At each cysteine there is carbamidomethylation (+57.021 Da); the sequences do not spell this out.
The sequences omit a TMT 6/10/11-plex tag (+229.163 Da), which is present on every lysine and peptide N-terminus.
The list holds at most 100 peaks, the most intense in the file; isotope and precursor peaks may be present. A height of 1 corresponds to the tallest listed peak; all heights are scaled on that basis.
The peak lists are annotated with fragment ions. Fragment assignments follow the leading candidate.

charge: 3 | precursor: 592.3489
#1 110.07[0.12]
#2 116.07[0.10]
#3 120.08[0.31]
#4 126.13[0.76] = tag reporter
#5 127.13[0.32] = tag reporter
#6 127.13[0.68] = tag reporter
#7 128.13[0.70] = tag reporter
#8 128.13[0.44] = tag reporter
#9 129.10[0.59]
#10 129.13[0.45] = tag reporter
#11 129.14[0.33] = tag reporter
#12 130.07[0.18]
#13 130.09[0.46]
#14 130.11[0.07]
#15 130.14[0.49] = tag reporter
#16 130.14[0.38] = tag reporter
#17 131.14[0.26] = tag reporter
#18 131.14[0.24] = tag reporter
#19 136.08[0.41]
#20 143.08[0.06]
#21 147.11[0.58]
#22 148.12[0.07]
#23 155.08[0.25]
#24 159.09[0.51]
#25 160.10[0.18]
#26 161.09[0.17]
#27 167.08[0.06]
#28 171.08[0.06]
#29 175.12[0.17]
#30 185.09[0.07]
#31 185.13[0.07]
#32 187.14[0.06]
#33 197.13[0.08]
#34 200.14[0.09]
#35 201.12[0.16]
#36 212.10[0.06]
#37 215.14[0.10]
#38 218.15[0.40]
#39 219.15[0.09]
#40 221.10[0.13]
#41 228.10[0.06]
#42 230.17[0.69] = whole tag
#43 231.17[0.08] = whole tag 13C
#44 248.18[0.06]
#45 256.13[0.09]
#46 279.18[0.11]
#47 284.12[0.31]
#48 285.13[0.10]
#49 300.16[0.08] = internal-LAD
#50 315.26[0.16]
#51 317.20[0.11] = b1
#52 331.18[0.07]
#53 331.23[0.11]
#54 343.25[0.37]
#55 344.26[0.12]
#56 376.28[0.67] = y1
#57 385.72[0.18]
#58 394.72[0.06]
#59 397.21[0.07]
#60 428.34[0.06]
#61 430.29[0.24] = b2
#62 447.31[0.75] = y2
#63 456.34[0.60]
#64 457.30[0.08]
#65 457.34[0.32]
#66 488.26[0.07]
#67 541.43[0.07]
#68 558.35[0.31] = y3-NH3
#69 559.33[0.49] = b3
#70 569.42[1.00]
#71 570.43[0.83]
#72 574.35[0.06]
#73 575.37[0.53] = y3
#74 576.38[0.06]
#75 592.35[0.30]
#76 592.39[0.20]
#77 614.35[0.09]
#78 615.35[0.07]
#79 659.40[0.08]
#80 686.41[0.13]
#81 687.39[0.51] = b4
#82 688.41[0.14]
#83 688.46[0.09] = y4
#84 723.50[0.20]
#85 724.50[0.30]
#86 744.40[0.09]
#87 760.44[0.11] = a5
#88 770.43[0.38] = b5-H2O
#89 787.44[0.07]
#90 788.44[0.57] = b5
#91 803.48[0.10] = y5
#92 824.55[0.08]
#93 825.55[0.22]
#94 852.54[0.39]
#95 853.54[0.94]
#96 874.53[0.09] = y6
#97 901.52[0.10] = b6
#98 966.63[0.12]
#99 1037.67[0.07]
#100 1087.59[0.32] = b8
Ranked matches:
1) SIEQTLADIQAK	firm
PTMs: only the fixed ones
Chemical formula: C72[13C]8H137N17[15N]2O25
Error: +0.4 ppm
Explained intensity: 44%
Organism: Drosophila melanogaster
Precursor neutral mass: 1774.025 Da
Residues the ladder does not order: none

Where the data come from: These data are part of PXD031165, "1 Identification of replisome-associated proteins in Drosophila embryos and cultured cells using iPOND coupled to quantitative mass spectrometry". The sample under study is from Drosophila melanogaster. Sample details: extract: iPOND streptavidin pull-down of EdU-labelled nascent chromatin; multiplexed conditions: EdU pulse and thymidine chase replicates. Protein cleavage by trypsin. These are HCD spectra.